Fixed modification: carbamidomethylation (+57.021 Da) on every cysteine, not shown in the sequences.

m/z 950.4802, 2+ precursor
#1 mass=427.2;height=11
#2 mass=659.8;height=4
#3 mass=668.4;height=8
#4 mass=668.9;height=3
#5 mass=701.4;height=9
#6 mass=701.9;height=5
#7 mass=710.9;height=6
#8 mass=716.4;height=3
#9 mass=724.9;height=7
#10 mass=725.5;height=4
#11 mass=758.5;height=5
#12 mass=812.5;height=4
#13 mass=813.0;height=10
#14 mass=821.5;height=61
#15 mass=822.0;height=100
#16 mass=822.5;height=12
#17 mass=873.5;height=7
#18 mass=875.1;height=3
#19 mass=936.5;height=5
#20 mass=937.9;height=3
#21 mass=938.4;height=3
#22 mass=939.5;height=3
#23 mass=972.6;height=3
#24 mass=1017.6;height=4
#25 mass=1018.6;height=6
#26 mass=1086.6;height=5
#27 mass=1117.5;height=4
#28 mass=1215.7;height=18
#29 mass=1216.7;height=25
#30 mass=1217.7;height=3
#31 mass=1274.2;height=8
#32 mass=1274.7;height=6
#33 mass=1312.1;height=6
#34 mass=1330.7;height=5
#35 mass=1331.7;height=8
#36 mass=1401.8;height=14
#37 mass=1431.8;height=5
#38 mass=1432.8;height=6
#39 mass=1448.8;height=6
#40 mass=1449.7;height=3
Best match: AWPLTDPTPFGAQVDGVK via the M+1 peak, 20%; alternatively AWPLTDPTPFGAQ(deam)VDGVK, 15%; alternatively something unlisted, 65%
Either deamidation, or the instrument picked a heavier isotope.
Precursor neutral mass: 1898.946 Da (M+1 peak)
Ion assignments (top candidate):
y(7) 716.4
y(16)++ 821.5
y(10) 1017.6
y(12) 1215.7
y(13) 1330.7
y(14) 1431.8

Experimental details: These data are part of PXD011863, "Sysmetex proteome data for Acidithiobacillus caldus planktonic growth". Material from Acidithiobacillus caldus was analysed. Sample conditions: material: planktonic cells. Protease for the digest: trypsin. Acquisition instrument: LTQ Orbitrap Elite. Low-resolution MS/MS; allow 0.5 m/z on fragment masses.